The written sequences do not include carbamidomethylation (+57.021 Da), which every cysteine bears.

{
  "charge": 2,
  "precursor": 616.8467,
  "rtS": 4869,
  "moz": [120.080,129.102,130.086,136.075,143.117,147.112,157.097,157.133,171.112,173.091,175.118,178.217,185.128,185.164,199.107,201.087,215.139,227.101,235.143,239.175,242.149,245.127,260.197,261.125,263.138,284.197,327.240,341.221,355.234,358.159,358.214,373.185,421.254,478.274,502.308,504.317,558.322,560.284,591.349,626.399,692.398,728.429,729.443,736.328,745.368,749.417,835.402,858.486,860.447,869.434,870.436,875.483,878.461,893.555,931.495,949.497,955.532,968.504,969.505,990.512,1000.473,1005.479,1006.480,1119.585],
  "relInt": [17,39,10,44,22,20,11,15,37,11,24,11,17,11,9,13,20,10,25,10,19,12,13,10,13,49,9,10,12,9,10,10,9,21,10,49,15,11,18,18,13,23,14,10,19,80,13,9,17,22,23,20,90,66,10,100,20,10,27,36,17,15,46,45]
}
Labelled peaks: 147.112 y1 +K | 260.197 y2 +I | 504.317 y4 +PF | 591.349 y5 +S | 692.398 y6 +T | 749.417 y7 +G | 878.461 y8 +E | 949.497 y9 +A | 171.112 b2 +LG | 284.197 b3 +L | 355.234 b4 +A | 129.102 y1-18 | 130.086 y1-17 | 860.447 y8-18 | 931.495 y9-18 | 143.117 a2 | 327.240 a4 | 157.133 internal LA-28 | 173.091 internal AE-28 | 185.128 internal LA | 201.087 internal AE | 242.149 internal GLA | 245.127 internal PF | 358.214 internal PFI | 120.080 immonium F
Candidate: LGLAEGTSPFIK, almost certain
Modifications: none; Molecular formula: C57H93N13O17; Theoretical neutral mass: 1231.6812 Da; Precursor mass error: -1.9 ppm; Matched intensity: 48%; Source protein: Non-receptor tyrosine-protein kinase TYK2 (TYK2, P29597); Neutral mass: 1231.679 Da

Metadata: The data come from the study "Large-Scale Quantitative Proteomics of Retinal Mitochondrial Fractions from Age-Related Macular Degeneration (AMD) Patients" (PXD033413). Species: Homo sapiens. Recorded for this sample: material: retinal pigment epithelium, organelle-enriched fraction; clinical group: early AMD (Minnesota Grading System stage 2). Digestion: trypsin. Recorded on Orbitrap Fusion Lumos.